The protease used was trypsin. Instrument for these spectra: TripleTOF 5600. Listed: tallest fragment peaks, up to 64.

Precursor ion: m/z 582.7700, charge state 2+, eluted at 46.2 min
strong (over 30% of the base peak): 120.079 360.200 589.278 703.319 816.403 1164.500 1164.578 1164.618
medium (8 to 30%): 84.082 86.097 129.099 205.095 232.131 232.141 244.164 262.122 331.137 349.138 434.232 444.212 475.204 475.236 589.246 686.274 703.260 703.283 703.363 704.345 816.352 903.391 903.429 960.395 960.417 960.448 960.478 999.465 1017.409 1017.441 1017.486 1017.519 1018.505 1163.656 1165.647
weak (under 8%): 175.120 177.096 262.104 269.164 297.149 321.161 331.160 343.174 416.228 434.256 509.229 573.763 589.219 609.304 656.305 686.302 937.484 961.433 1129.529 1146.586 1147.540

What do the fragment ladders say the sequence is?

With m/z 582.7700 and charge 2+, the precursor has a neutral mass of 1163.525 Da.

y ions, from the C-terminus, starting at water plus a proton (19.018):
y1 175.120: +156.102 = R
y2 232.141: +57.021 = G
y3 360.200: +128.059 = Q
y4 475.236: +115.036 = D
y5 589.278: +114.042 = N
y6 703.319: +114.041 = N
y7 816.403: +113.084 = L/I
y8 903.429: +87.026 = S
y9 960.448: +57.019 = G
y10 1017.486: +57.038 = G
Delta (MH+ - last y): 147.05 = F

The b ladder begins at 1.007 (a proton) and is read from the N-terminus:
b2 205.095: +204.088 = a gap, perhaps F + G
b3 262.122: +57.027 = G
b4 349.138: +87.016 = S

The match is FGGSLNNDQGR (calculated mass 1163.532 Da). The steps do not tell L from I, so the letters chosen there are not shown by the ladders.

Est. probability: 99%
Peaks accounted for: imm. L/I 86.097, imm. F 120.079, y1 175.120, a2 177.096, b2 205.095, y2 232.141, b3 262.122, a4 321.161, b4-H2O 331.137, y3-NH3 343.174, b4 349.138, y3 360.200, b5-H2O 444.212, y4 475.236, y10^2+ 509.229, p-H2O^2+ 573.763, y5 589.278, y6-NH3 686.274, y6 703.319, y7 816.403, y8 903.429, y9 960.448, y10-H2O 999.465, y10 1017.486, y10 isotope 1018.505